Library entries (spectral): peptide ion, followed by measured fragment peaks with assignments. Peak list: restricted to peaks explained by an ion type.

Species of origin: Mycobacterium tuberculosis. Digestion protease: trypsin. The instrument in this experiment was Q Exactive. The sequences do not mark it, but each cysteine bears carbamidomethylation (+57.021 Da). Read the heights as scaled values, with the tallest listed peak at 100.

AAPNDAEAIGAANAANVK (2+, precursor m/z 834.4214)
Mz 129.102 Int 15 [y1-H2O]
Mz 147.113 Int 17 [y1]
Mz 246.183 Int 10 [y2]
Mz 301.115 Int 10 [internal-NDA]
Mz 327.128 Int 85 [internal-PND]
Mz 354.176 Int 13 [b4]
Mz 360.220 Int 18 [y3]
Mz 398.164 Int 41 [internal-APND]
Mz 431.260 Int 21 [y4]
Mz 452.173 Int 8 [b5-NH3]
Mz 502.296 Int 11 [y5]
Mz 598.239 Int 37 [internal-PNDAEA]
Mz 616.334 Int 15 [y6]
Mz 687.366 Int 16 [y7]
Mz 740.310 Int 9 [b8]
Mz 758.411 Int 16 [y8]
Mz 815.437 Int 100 [y9]
Mz 928.524 Int 43 [y10]
Mz 999.543 Int 44 [y11]
Mz 1128.587 Int 25 [y12]
Mz 1199.627 Int 14 [y13]
Reliability: very high, 99%

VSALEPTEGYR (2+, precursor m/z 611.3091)
Mz 169.096 Int 51 [b2-H2O]
Mz 175.118 Int 100 [y1]
Mz 187.108 Int 31 [b2]
Mz 240.135 Int 25 [b3-H2O]
Mz 722.350 Int 98 [y6]
Mz 851.402 Int 37 [y7]
Mz 964.468 Int 25 [y8]
Mz 1035.499 Int 27 [y9]
Reliability: very high, 99%